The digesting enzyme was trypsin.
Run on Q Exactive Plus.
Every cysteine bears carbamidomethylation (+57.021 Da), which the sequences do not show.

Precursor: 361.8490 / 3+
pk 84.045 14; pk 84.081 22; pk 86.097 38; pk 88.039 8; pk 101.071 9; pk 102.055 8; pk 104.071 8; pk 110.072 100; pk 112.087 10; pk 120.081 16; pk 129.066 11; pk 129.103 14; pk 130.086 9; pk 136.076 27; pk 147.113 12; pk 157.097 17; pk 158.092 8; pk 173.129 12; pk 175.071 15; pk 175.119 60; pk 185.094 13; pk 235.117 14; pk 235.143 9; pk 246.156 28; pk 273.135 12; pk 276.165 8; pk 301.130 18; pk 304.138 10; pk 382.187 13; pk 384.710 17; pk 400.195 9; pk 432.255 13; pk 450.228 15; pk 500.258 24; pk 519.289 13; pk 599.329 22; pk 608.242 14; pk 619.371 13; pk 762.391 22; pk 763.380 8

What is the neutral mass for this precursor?
Subtract 1.00728 from the m/z and multiply the result by 3: 1082.525 Da.

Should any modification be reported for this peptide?
No, none.

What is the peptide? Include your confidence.
SPHYVHSTR [0.99]

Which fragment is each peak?
- 110.072: immonium H
- 112.087: immonium R-NH3
- 136.076: immonium Y
- 157.097: a2
- 158.092: y1-NH3
- 175.119: y1
- 185.094: b2
- 235.117: internal PH
- 273.135: internal HY-CO
- 276.165: y2
- 301.130: internal HY
- 304.138: b3-H2O
- 450.228: y7^2+
- 500.258: y4
- 599.329: y5
- 762.391: y6

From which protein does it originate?
FERM domain-containing protein 4A (Frmd4a, Q8BIE6), residues 666 to 674.

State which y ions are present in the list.
y1, y2, y4, y5, y6 and y7.

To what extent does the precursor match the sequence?
The calculated m/z equals 361.8492; accordingly, the error equals -0.5 ppm.